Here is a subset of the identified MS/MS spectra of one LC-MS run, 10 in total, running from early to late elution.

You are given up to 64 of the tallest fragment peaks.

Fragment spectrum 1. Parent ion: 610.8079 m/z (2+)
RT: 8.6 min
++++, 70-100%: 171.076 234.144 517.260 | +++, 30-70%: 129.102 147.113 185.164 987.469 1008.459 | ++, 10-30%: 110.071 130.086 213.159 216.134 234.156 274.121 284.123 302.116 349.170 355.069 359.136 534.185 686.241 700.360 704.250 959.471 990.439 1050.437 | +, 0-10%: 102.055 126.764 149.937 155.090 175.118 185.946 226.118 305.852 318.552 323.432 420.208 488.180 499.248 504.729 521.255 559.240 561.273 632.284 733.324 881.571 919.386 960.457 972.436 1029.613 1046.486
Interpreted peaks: 147.113: y1; 234.144: y2; 420.208: y4; 521.255: y5; 1008.459: y9; 504.729: y9(2+); 561.273: y10(2+); 213.159: b2; 700.360: b6; 987.469: b9; 129.102: y1-18; 130.086: y1-17; 216.134: y2-18; 990.439: y9-18; 185.164: a2; 959.471: a9; 102.055: immonium E
Best candidate: VITDRDTGESK
Reliability: firm

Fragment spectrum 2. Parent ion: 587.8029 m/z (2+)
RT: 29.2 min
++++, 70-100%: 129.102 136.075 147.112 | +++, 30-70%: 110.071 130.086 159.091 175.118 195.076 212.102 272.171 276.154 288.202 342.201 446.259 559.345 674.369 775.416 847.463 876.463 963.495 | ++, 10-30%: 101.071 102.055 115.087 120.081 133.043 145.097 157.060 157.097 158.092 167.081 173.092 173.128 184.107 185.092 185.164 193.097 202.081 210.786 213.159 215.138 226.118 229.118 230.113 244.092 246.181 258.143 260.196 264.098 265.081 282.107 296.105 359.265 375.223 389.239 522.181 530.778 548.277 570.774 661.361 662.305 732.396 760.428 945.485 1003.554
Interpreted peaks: 147.112: y1; 276.154: y2; 389.239: y3; 446.259: y4; 559.345: y5; 674.369: y6; 775.416: y7; 876.463: y8; 963.495: y9; 530.778: y10(2+); 212.102: b2; 129.102: y1-18; 130.086: y1-17; 258.143: y2-18; 945.485: y9-18; 195.076: b2-17; 282.107: b3-17; 184.107: a2; 102.055: immonium E
Best candidate: NPSTTDLGLEK
Reliability: firm

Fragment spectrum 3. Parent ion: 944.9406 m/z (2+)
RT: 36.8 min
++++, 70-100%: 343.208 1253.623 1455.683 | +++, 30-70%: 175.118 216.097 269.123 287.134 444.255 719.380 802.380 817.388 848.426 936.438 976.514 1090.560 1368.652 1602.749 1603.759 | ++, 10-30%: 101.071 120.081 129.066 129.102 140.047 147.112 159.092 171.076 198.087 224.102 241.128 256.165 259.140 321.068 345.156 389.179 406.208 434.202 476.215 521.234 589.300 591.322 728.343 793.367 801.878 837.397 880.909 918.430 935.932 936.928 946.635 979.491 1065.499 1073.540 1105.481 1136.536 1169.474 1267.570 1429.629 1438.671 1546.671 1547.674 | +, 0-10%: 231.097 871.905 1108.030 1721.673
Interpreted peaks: 175.118: y1; 343.208: y3; 444.255: y4; 591.322: y5; 719.380: y6; 848.426: y7; 976.514: y8; 1090.560: y9; 1253.623: y10; 1368.652: y11; 1455.683: y12; 728.343: y12(2+); 1602.749: y13; 801.878: y13(2+); 837.397: y14(2+); 880.909: y15(2+); 129.066: b2; 216.097: b3; 287.134: b4; 434.202: b5; 521.234: b6; 1546.671: b14; 1073.540: y9-17; 793.367: y13-17(2+); 871.905: y15-18(2+); 198.087: b3-18; 269.123: b4-18; 101.071: a2; 259.140: a4; 406.208: a5; 935.932: precursor-18(2+); 120.081: immonium F; 802.380: y13(2+) isotope; 936.438: precursor-18(2+) isotope; 1547.674: b14 isotope; 1603.759: y13 isotope
Best candidate: GASAFSDYNKEQFTPAR
Reliability: firm

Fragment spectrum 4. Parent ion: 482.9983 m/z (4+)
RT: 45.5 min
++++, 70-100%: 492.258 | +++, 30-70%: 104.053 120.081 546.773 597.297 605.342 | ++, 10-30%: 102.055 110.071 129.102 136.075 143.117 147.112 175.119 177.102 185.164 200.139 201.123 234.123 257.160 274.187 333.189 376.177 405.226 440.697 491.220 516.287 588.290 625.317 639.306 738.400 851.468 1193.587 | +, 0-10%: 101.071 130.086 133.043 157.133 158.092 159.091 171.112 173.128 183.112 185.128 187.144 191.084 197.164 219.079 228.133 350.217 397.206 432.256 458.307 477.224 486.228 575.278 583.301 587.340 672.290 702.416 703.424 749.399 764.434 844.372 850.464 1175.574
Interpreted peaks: 175.119: y1; 274.187: y2; 405.226: y3; 492.258: y4; 605.342: y5; 350.217: b3; 749.399: b6; 546.773: b9(2+); 1193.587: b10; 597.297: b10(2+); 158.092: y1-17; 257.160: y2-17; 1175.574: b10-18; 588.290: b10-18(2+); 185.164: a2; 173.128: internal LS-28; 183.112: internal LS-18; 191.084: internal SM-28; 201.123: internal LS; 219.079: internal SM; 102.055: immonium E; 104.053: immonium M; 110.071: immonium H
Best candidate: LVHENRVDETMLSMVR
Reliability: firm

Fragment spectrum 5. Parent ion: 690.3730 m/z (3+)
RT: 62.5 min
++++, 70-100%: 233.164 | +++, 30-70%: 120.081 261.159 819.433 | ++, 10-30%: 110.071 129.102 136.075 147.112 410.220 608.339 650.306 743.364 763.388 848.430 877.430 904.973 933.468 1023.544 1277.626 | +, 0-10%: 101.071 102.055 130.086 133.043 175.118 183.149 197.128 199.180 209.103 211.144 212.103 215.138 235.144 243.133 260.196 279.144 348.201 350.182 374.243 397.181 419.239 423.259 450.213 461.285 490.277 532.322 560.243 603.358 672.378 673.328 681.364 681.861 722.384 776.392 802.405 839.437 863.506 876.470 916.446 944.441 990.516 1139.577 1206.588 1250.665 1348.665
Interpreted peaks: 147.112: y1; 260.196: y2; 423.259: y3; 608.339: y5; 722.384: y6; 819.433: y7; 410.220: y7(2+); 933.468: y8; 1206.588: y10; 1277.626: y11; 1348.665: y12; 743.364: y13(2+); 848.430: y15(2+); 904.973: y16(2+); 261.159: b2; 374.243: b3; 863.506: b8; 1023.544: b9; 1250.665: b11; 129.102: y1-18; 130.086: y1-17; 802.405: y7-17; 916.446: y8-17; 233.164: a2; 183.149: internal LP-28; 209.103: internal HA; 211.144: internal LP; 212.103: internal NP; 348.201: internal PIH; 397.181: internal PNGQ; 419.239: internal PIHA; 461.285: internal LPIH; 490.277: internal PIHAA; 560.243: internal PNGQY; 650.306: internal PIHAAC(cam); 673.328: internal PNGQYL; 101.071: immonium Q; 110.071: immonium H; 120.081: immonium F; 133.043: immonium C(cam); 136.075: immonium Y
Best candidate: FILPIHAAC(cam)INPNGQYLK
Reliability: firm

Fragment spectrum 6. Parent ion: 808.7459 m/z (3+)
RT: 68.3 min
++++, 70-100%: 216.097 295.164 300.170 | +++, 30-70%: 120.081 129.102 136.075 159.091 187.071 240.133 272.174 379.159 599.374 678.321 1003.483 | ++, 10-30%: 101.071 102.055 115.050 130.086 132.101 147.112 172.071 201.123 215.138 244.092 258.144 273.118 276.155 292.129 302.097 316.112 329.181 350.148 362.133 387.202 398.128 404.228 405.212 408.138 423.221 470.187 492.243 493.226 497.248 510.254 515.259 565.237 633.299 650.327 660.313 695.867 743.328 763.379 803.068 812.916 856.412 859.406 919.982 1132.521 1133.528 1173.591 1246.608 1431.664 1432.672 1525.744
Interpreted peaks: 147.112: y1; 276.155: y2; 599.374: y5; 1173.591: y10; 258.144: b2; 129.102: y1-18; 130.086: y1-17; 240.133: b2-18; 470.187: b4-18; 102.055: a1; 803.068: precursor-17(3+); 120.081: immonium F
Best candidate: EKDDVTIVGFFSDEKDPLLEK
Reliability: good
Another precursor seems to contribute: GGGEDYEDAVGELEFLNDETHK (3+), giving 115.050: b2; 172.071: b3; 743.328: y6; 856.412: y7; 1003.483: y8; 1132.521: y9; 1431.664: y12

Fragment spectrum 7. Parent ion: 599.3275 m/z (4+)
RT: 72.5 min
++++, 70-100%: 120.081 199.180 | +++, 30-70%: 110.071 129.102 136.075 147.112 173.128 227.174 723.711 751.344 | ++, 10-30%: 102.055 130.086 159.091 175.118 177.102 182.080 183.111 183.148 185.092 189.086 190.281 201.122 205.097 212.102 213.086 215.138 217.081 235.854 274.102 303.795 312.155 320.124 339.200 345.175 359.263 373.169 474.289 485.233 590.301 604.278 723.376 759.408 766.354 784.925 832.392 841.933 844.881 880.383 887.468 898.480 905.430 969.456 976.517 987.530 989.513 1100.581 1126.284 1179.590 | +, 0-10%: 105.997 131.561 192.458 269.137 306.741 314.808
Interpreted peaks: 147.112: y1; 359.263: y3; 474.289: y4; 832.392: y7; 969.456: y8; 485.233: y8(2+); 1179.590: y10; 590.301: y10(2+); 841.933: y14(2+); 898.480: y15(2+); 976.517: y17(2+); 723.376: y19(3+); 227.174: b2; 129.102: y1-18; 130.086: y1-17; 199.180: a2; 274.102: internal SEG; 373.169: internal SEGV; 102.055: immonium E; 110.071: immonium H; 120.081: immonium F; 723.711: y19(3+) isotope
Best candidate: LLSEGVIDKLFPLHNEDDLVK
Reliability: firm

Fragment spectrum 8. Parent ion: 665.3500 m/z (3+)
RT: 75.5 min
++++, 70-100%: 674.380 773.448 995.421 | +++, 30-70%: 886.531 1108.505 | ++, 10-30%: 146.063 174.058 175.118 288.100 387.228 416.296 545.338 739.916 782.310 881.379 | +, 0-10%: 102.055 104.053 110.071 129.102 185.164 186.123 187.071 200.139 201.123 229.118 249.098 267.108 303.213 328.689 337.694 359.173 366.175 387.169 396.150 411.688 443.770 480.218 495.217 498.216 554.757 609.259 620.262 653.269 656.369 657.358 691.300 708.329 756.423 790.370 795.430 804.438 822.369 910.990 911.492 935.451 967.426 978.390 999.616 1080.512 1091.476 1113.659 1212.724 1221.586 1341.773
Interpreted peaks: 175.118: y1; 303.213: y2; 416.296: y3; 545.338: y4; 674.380: y5; 337.694: y5(2+); 773.448: y6; 387.228: y6(2+); 886.531: y7; 443.770: y7(2+); 999.616: y8; 1113.659: y9; 1212.724: y10; 1341.773: y11; 739.916: y12(2+); 804.438: y13(2+); 910.990: y15(2+); 174.058: b1; 288.100: b2; 387.169: b3; 653.269: b5; 782.310: b6; 881.379: b7; 995.421: b8; 498.216: b8(2+); 1108.505: b9; 554.757: b9(2+); 1221.586: b10; 200.139: y3-17(2+); 656.369: y5-18; 657.358: y5-17; 328.689: y5-18(2+); 756.423: y6-17; 795.430: y13-18(2+); 978.390: b8-17; 1091.476: b9-17; 146.063: a1; 359.173: a3; 967.426: a8; 1080.512: a9; 201.123: internal VE-28; 229.118: internal VE; 249.098: internal EH-18; 267.108: internal EH; 366.175: internal VEH; 396.150: internal EHE; 480.218: internal NVEH; 495.217: internal VEHE; 102.055: immonium E; 104.053: immonium M; 110.071: immonium H; 911.492: y15(2+) isotope
Best candidate: (ac)-MNVEHEVNLLVEELKR
Reliability: firm

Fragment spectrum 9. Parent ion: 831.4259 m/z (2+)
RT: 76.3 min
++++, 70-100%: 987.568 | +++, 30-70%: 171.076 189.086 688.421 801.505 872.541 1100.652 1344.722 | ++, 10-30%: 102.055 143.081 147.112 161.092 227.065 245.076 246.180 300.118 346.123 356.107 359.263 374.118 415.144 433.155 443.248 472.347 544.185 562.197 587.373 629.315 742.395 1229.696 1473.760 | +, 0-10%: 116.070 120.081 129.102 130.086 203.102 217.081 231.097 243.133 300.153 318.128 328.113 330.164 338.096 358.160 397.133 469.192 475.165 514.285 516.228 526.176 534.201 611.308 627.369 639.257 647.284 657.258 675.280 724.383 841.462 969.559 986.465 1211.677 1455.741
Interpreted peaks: 147.112: y1; 246.180: y2; 359.263: y3; 472.347: y4; 587.373: y5; 688.421: y6; 801.505: y7; 872.541: y8; 987.568: y9; 1100.652: y10; 1229.696: y11; 1344.722: y12; 1473.760: y13; 189.086: b2; 318.128: b3; 433.155: b4; 562.197: b5; 675.280: b6; 129.102: y1-18; 130.086: y1-17; 969.559: y9-18; 1211.677: y11-18; 1455.741: y13-18; 171.076: b2-18; 300.118: b3-18; 415.144: b4-18; 544.185: b5-18; 161.092: a2; 534.201: a5; 647.284: a6; 203.102: internal TE-28; 217.081: internal TD; 227.065: internal ED-18; 231.097: internal TE; 243.133: internal EL; 245.076: internal ED; 300.153: internal LDA; 328.113: internal TED-18; 330.164: internal LTD; 346.123: internal TED; 356.107: internal EDE-18; 358.160: internal DEL; 374.118: internal EDE; 443.248: internal LTDL; 475.165: internal TEDE; 102.055: immonium E
Best candidate: STEDELDALTDLLVK
Reliability: firm

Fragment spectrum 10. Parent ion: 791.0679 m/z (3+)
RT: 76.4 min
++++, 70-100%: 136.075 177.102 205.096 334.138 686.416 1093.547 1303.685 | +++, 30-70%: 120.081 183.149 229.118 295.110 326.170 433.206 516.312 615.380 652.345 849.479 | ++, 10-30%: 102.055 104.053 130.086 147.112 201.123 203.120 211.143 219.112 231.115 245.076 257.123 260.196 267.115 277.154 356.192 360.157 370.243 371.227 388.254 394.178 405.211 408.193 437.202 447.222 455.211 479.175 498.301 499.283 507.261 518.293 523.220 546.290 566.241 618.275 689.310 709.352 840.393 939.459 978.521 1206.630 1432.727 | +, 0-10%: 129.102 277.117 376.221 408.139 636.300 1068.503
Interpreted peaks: 147.112: y1; 260.196: y2; 388.254: y3; 516.312: y4; 615.380: y5; 686.416: y6; 849.479: y7; 978.521: y8; 1093.547: y9; 1206.630: y10; 1303.685: y11; 652.345: y11(2+); 1432.727: y12; 205.096: b2; 334.138: b3; 433.206: b4; 546.290: b5; 709.352: b6; 840.393: b7; 939.459: b8; 1068.503: b9; 129.102: y1-18; 130.086: y1-17; 370.243: y3-18; 371.227: y3-17; 498.301: y4-18; 499.283: y4-17; 177.102: a2; 405.211: a4; 518.293: a5; 183.149: internal PI-28; 201.123: internal EV-28; 203.120: internal MV-28; 211.143: internal PI; 229.118: internal EV; 231.115: internal MV; 245.076: internal DE; 257.123: internal QQ; 267.115: internal YM-28; 277.117: internal FE; 277.154: internal LY; 295.110: internal YM; 326.170: internal VEP; 356.192: internal VQQ; 360.157: internal MVE; 376.221: internal VLY; 394.178: internal YMV; 408.139: internal DEY; 408.193: internal LYM; 455.211: internal EPID; 479.175: internal DEYA; 507.261: internal VLYM; 523.220: internal YMVE; 618.275: internal PIDEY; 689.310: internal PIDEYA; 102.055: immonium E; 104.053: immonium M; 120.081: immonium F; 136.075: immonium Y
Best candidate: GFEVLYMVEPIDEYAVQQLK
Reliability: firm

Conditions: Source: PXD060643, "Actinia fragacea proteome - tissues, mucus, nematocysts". Origin (species): Actinia fragacea. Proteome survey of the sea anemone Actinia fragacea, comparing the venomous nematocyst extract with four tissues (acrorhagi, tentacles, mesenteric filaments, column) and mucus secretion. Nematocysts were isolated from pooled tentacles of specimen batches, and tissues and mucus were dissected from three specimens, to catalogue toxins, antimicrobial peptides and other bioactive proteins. Sample conditions: material: nematocysts; extract: SDT buffer protein extract, trypsin digest. Proteins were digested with trypsin. Spectrometer: Q Exactive HF.